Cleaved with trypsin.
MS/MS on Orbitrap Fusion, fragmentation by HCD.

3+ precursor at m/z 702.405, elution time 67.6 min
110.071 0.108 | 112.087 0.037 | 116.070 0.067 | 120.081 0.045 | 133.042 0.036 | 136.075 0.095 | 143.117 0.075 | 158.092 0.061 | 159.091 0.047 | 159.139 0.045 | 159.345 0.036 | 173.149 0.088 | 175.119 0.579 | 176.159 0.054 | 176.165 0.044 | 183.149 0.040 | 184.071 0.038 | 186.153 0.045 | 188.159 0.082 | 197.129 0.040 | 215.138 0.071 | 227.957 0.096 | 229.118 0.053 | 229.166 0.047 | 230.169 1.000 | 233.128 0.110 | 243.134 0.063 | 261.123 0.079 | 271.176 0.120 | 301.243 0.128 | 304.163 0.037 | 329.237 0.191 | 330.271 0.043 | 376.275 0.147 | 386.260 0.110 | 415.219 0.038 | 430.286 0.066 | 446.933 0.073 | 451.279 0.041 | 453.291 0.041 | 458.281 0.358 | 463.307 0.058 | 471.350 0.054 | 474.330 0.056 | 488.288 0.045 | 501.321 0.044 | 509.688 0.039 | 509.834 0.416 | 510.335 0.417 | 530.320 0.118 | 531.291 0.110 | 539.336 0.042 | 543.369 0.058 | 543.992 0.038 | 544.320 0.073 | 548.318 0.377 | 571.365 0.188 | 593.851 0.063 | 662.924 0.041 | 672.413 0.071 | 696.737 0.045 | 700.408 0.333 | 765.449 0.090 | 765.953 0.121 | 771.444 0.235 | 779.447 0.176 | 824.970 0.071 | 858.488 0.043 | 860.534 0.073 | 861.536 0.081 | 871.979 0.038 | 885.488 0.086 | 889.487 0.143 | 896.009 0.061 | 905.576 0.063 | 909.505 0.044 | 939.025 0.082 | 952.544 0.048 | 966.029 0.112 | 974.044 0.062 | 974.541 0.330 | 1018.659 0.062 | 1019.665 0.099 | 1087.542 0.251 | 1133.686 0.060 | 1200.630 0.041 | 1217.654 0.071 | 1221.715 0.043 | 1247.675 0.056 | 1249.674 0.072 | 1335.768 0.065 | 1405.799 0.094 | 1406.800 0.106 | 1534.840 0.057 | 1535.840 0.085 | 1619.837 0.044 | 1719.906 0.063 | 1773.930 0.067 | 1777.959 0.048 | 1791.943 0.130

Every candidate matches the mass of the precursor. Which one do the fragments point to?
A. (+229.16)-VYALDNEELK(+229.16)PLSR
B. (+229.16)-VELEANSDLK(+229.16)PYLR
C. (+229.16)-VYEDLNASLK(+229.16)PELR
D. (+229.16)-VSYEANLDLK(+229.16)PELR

The answer is (+229.16)-VELEANSDLK(+229.16)PYLR, option B. Counting the matched b and y ions gives 3 for A, 19 for B, 4 for C and 4 for D.

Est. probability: 0.99
Annotated peaks:
112.09: R-NH3 immonium
136.08: Y immonium
158.09: y1-NH3
175.12: y1
215.14: EL-CO internal
229.12: DL internal
230.17: whole tag
233.13: PY-CO internal
243.13: EL internal
261.12: PY internal
271.18: y2-NH3
301.24: a1
329.24: b1
430.29: a2
453.29: y5^2
458.28: b2
471.35: LK(+229.16) internal
501.32: y6-NH3^2
509.83: y6^2
510.34: y6^2 isotope
531.29: y4-NH3
543.37: a3
548.32: y4
571.37: b3
672.41: a4
700.41: b4
771.44: b5
779.45: b10^2
885.49: b6
905.58: y5
909.51: b12^2
1018.66: y6
1087.54: b8
1133.69: y7
1200.63: b9
1405.80: y10
1406.80: y10 isotope
1534.84: y11
1535.84: y11 isotope